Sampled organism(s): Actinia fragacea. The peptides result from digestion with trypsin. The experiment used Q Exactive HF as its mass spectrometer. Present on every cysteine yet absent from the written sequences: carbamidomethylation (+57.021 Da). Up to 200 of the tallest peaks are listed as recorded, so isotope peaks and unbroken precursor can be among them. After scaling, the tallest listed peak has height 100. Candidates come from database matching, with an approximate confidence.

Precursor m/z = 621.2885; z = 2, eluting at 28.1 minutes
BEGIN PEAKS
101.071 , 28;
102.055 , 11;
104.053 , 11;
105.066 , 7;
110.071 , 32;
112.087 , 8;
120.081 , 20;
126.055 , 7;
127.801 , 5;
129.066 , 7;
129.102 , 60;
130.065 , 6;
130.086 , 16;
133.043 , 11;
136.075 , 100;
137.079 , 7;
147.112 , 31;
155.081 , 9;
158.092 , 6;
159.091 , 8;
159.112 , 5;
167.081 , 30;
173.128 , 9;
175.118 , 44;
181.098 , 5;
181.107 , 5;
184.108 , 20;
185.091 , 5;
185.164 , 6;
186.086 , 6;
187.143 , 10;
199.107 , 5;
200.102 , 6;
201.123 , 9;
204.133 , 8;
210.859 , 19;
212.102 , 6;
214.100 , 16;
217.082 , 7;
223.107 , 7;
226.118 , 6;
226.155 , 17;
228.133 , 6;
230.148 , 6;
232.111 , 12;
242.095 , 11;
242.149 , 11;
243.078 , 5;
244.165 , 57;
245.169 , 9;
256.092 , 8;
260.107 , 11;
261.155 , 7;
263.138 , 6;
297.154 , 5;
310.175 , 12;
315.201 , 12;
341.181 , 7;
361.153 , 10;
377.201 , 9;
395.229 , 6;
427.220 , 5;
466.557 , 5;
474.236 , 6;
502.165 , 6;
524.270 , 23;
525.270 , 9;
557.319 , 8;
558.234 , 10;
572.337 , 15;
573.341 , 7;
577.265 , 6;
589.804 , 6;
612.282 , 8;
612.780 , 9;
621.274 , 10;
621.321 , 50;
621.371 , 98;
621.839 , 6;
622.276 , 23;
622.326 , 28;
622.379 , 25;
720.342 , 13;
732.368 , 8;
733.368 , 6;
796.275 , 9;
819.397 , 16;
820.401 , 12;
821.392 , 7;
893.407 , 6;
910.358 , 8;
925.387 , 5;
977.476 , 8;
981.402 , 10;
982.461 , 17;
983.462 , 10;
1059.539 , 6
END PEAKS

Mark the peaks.
- immonium Y, 136.075
- y1-H2O, 129.102
- y2, 244.165
- y1, 147.112
- a1, 101.071
- y9, 982.461
- y2-H2O, 226.155
- y8, 819.397
- y1-NH3, 130.086
- y6, 572.337
- y3, 315.201
- a2, 232.111
- y8+i, 820.401
- immonium M, 104.053
- b2-H2O, 242.095
- immonium C(cam), 133.043
- b2, 260.107
- y9+i, 983.462
- precursor-H2O²⁺+i, 612.780
- y2+i, 245.169
- b7-H2O, 796.275
- y7, 732.368
- precursor-H2O²⁺, 612.282
- immonium Y+i, 137.079
- y6+i, 573.341
- y7+i, 733.368
- b2-NH3, 243.078

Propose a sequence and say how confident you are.
QMYSCGSLAPK
Estimated confidence: secure, 99%
Close rivals: nothing close

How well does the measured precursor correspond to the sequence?
The calculated m/z comes out at 621.2863, for an error of +3.6 ppm.